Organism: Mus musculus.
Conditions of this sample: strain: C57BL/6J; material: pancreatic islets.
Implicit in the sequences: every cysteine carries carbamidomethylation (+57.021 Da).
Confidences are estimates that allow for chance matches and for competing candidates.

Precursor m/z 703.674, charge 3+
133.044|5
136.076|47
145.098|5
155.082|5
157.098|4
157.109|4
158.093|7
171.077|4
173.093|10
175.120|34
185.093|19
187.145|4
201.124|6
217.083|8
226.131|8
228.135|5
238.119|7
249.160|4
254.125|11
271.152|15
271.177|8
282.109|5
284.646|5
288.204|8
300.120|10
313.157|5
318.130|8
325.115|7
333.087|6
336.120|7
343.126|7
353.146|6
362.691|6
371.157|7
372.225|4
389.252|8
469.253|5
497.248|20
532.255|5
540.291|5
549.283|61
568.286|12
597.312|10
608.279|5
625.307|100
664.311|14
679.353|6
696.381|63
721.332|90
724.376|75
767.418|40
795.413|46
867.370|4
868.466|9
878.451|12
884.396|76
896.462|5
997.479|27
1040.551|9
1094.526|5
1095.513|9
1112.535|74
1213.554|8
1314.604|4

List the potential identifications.
RNPEAGVATTDLYGN(+0.98)CTLR (almost certain, 98%)

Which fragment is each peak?
- 175.12: y(1)
- 288.20: y(2)
- 389.25: y(3)
- 549.28: y(4)
- 664.31: y(5)
- 721.33: y(6)
- 884.40: y(7)
- 1213.55: y(10)
- 1314.60: y(11)
- 271.15: b(2)
- 497.25: b(4)
- 568.29: b(5)
- 284.65: b(5)++
- 625.31: b(6)
- 313.16: b(6)++
- 724.38: b(7)
- 362.69: b(7)++
- 795.41: b(8)
- 896.46: b(9)
- 1112.54: b(11)
- 157.11: y(1)-H2O
- 158.09: y(1)-NH3
- 271.18: y(2)-NH3
- 372.23: y(3)-NH3
- 532.26: y(4)-NH3
- 867.37: y(7)-NH3
- 254.13: b(2)-NH3
- 608.28: b(6)-NH3
- 878.45: b(9)-H2O
- 1094.53: b(11)-H2O
- 1095.51: b(11)-NH3
- 469.25: a(4)
- 540.29: a(5)
- 597.31: a(6)
- 696.38: a(7)
- 767.42: a(8)
- 868.47: a(9)
- 145.10: AT-CO internal
- 155.08: AT-H2O internal
- 157.10: GV internal
- 173.09: AT internal
- 217.08: TD internal
- 228.14: AGV internal
- 300.12: TTD-H2O internal
- 318.13: TTD internal
- 333.09: GN(+0.98)C internal
- 336.12: YGN(+0.98) internal
- 133.04: immonium C(cam)

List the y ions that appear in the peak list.
y1, y2, y3, y4, y5, y6, y7, y10 and y11.

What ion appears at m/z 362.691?
The ion observed at m/z 362.691 is b(7)++. It represents the first 7 residues (RNPEAGV), charge 2+.